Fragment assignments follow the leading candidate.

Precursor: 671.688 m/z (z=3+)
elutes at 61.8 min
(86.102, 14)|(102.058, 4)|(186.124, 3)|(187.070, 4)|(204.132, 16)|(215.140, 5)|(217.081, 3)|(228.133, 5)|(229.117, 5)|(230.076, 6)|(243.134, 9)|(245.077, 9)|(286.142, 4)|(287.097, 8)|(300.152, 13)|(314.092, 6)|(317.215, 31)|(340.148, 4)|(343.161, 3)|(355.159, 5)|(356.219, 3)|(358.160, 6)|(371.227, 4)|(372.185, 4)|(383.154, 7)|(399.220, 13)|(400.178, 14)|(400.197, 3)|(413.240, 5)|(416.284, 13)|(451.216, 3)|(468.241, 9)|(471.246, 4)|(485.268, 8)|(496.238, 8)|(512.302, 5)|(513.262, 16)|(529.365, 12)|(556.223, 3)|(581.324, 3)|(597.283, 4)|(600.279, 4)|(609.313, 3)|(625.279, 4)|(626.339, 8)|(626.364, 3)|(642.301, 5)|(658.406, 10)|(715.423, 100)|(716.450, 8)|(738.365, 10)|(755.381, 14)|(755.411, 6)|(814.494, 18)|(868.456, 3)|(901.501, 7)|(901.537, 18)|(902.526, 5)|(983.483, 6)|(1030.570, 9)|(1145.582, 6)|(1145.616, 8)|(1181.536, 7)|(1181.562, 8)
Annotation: 187.070 -> internal GE, 204.132 -> y2, 217.081 -> internal ES, 228.133 -> b2, 229.117 -> internal LD, 230.076 -> internal ND, 243.134 -> internal LE, 245.077 -> internal DE, 287.097 -> internal NDG, 300.152 -> internal GEL, 317.215 -> y3, 340.148 -> internal ELD-H2O, 343.161 -> b3, 358.160 -> internal ELD, 372.185 -> a4, 383.154 -> b4-NH3, 399.220 -> internal DGIL, 400.178 -> b4, 416.284 -> y4, 485.268 -> a5, 496.238 -> b5-NH3, 513.262 -> b5, 529.365 -> y5, 609.313 -> b6-NH3, 626.339 -> b6, 658.406 -> y6, 715.423 -> y7, 738.365 -> b7-NH3, 755.381 -> b7, 814.494 -> y8, 868.456 -> b8, 901.537 -> y9, 983.483 -> b9, 1030.570 -> y10, 1145.616 -> y11, 1181.562 -> b11-H2O
Match: INDGILELDESVGELVLGK, probability 99%
Mods: none; Theoretical neutral mass: 2012.0678 Da; Explained intensity: 75%; Bond coverage: 16 of 18; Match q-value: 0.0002; Source protein: Phenylalanine--tRNA ligase beta subunit (pheT, P56145); Protein's organism: Helicobacter pylori; Observed mass: 2012.042 Da

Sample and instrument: The sample: organism: Helicobacter pylori. Enzyme used for proteolysis: trypsin.